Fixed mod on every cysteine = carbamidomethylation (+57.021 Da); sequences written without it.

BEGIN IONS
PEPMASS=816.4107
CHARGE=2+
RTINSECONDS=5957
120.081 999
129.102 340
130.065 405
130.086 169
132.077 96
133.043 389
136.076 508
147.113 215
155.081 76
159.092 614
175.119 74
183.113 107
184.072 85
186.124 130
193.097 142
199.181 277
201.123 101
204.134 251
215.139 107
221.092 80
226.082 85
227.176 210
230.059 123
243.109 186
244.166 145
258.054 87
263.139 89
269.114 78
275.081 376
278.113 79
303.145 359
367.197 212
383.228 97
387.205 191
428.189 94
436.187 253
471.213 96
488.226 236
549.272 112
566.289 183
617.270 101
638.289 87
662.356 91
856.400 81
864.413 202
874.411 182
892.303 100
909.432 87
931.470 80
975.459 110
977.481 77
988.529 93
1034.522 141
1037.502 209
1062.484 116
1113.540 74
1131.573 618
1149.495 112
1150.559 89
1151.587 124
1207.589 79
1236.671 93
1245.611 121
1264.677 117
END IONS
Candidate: LLCNPGLSDLICEK
Confidence in the match: confident, 99%
Mods: only the fixed ones
Calculated monoisotopic mass: 1630.8059 Da
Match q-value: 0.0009
Protein: Alpha-1,4 glucan phosphorylase (NEMVEDRAFT_v1g246875, A7SR65)
Position in protein: 480-493
Precursor neutral mass: 1630.807 Da
Peptide ends: one end was not made by the enzyme
Residues the ladder does not order: G6-L7, S8-D9, C12-E13
Assignments:
mz,ion
129.102,y1-18
130.086,y1-17
133.043,imm C(cam)
147.113,y1
199.181,a2
227.176,b2
387.205,b3
436.187,y3
549.272,y4
566.289,y10^2
638.289,b6-17
662.356,y5
864.413,y7
1034.522,y9
1131.573,y10
1245.611,y11

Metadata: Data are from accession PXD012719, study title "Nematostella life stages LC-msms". Organism of origin: Nematostella vectensis. Protein digestion was performed with trypsin. Instrument: Q Exactive (fragmentation by HCD).